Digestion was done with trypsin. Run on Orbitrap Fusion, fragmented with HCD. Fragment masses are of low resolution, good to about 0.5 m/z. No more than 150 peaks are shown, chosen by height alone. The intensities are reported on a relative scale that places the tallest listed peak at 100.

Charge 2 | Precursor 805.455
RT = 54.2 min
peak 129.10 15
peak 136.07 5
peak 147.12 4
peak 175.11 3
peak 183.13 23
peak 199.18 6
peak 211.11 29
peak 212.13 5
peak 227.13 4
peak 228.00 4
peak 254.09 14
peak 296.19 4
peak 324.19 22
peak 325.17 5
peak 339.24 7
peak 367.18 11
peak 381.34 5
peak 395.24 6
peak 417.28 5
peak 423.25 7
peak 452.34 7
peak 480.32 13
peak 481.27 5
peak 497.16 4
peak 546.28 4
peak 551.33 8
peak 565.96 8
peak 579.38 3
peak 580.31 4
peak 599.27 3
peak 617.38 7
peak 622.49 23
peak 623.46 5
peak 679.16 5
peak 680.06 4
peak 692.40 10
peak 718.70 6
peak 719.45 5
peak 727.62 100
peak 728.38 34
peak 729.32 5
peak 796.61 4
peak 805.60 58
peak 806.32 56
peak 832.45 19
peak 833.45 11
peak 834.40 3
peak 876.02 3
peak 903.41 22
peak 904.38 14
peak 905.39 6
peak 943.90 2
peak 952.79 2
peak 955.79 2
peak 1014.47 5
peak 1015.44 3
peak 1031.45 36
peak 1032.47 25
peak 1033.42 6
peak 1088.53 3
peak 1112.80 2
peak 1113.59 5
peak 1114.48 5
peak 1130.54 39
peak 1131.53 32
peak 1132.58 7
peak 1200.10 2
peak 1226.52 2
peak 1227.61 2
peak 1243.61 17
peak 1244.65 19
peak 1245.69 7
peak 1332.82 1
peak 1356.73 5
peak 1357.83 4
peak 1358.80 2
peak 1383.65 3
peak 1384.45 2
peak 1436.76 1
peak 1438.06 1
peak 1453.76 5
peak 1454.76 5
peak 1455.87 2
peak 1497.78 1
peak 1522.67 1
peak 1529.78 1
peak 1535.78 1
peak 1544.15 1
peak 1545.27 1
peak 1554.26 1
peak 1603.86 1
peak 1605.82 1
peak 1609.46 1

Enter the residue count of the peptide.
Number of residues: 15.

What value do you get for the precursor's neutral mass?
It comes to 1608.895 Da, via (m/z − 1.00728) × 2.

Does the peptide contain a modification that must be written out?
No, none to report.

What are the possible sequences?
GVPIIVQASQAEKNR
ID confidence: confident

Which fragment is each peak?
175.11 is y(1) +R; 417.28 is y(3) +KN; 546.28 is y(4) +E; 617.38 is y(5) +A; 832.45 is y(7) +SQ; 903.41 is y(8) +A; 1031.45 is y(9) +Q; 1130.54 is y(10) +V; 565.96 is y(10)++; 1243.61 is y(11) +I; 622.49 is y(11)++; 1356.73 is y(12) +I; 1453.76 is y(13) +P; 727.62 is y(13)++; 254.09 is b(3) +GVP; 367.18 is b(4) +I; 480.32 is b(5) +I; 579.38 is b(6) +V; 599.27 is y(5)-H2O; 1014.47 is y(9)-NH3; 1113.59 is y(10)-NH3; 1226.52 is y(11)-NH3; 1436.76 is y(13)-NH3; 1535.78 is y(14)-NH3; 129.10 is a(2); 339.24 is a(4); 551.33 is a(6); 481.27 is b(5) M+1; 833.45 is y(7) M+1; 904.38 is y(8) M+1; 1015.44 is y(9)-NH3 M+1; 1032.47 is y(9) M+1; 1114.48 is y(10)-NH3 M+1; 1131.53 is y(10) M+1; 1357.83 is y(12) M+1; 1454.76 is y(13) M+1